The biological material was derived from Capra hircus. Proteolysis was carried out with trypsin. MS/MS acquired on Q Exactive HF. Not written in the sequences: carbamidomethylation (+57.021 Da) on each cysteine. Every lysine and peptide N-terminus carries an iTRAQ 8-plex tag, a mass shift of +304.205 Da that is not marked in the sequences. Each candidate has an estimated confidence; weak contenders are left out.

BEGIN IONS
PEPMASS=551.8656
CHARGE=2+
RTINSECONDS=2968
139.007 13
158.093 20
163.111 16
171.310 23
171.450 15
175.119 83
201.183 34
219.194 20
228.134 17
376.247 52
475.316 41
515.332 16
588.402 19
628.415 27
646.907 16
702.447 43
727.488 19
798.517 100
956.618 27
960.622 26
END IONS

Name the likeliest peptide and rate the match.
  AVLNLLR | almost certain

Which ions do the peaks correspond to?
158.093: y1-17; 175.119: y1; 228.134: int. LN; 376.247: b1; 475.316: b2; 515.332: y4; 588.402: b3; 628.415: y5; 702.447: b4; 727.488: y6; 798.517: b5-17